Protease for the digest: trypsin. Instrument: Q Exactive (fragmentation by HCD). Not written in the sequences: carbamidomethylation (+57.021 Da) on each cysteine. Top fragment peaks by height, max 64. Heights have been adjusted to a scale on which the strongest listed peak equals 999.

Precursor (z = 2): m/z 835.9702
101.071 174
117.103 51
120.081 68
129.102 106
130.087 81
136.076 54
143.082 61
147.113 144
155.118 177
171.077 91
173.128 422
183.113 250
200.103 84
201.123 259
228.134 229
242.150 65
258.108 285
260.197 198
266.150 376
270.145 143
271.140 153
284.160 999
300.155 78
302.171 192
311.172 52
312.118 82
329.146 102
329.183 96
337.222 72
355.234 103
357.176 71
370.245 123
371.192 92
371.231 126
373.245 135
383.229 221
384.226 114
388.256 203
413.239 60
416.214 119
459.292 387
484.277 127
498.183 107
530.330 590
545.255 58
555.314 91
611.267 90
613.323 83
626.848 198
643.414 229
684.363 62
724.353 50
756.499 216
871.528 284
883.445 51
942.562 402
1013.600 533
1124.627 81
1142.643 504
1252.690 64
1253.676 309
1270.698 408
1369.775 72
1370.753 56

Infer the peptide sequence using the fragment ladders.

A neutral mass of 1669.926 Da follows from the precursor at m/z 835.9702 with charge 2+.

y fragments, read from the C-terminus, starting with one water and one proton (19.018):
y1 147.113: +128.095 = K
y2 260.197: +113.084 = L/I
y3 388.256: +128.059 = Q
y4 459.292: +71.036 = A
y5 530.330: +71.038 = A
y6 643.414: +113.084 = L/I
y7 756.499: +113.085 = L/I
y8 871.528: +115.029 = D
y9 942.562: +71.034 = A
y10 1013.600: +71.038 = A
y11 1142.643: +129.043 = E
y12 1270.698: +128.055 = Q
y13 1369.775: +99.077 = V
Remaining mass between the last y ion and MH+: 301.16 = an unassigned stretch

Reading the b ions from the N-terminus, with a proton (1.007) as the start:
b2 201.123: +200.116 = tentatively L/I + S, or T + V, order unknown
b3 302.171: +101.048 = T

These singly charged ions give only part of the sequence: <200.116>TVQEAADLLAAQLK. Leu and Ile weigh the same, so both are written L.

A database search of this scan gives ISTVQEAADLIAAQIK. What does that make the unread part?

IS weighs 200.116, for the gap of 200.116.
Whole peptide: calculated 1669.925 Da, measured 1669.926.

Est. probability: 99%
Fragment assignments: 101.071 (imm. Q), 129.102 (y1-H2O), 130.087 (y1-NH3), 143.082 (int AA), 147.113 (y1), 173.128 (a2), 183.113 (b2-H2O), 200.103 (int AQ), 201.123 (b2), 228.134 (int VQ), 242.150 (int QI), 258.108 (int QE), 260.197 (y2), 271.140 (int AAQ), 284.160 (b3-H2O), 300.155 (int ADL), 302.171 (b3), 311.172 (int TVQ-H2O), 329.146 (int QEA), 329.183 (int TVQ), 357.176 (int VQE), 370.245 (y3-H2O), 371.192 (int AADL), 371.231 (y3-NH3), 383.229 (b4-H2O), 384.226 (int IAAQ), 388.256 (y3), 413.239 (int ADLI), 416.214 (int STVQ), 459.292 (y4), 530.330 (y5), 626.848 (y12-H2O++), 643.414 (y6), 756.499 (y7), 871.528 (y8), 942.562 (y9), 1013.600 (y10), 1124.627 (y11-H2O), 1142.643 (y11), 1252.690 (y12-H2O), 1253.676 (y12-NH3), 1270.698 (y12), 1369.775 (y13)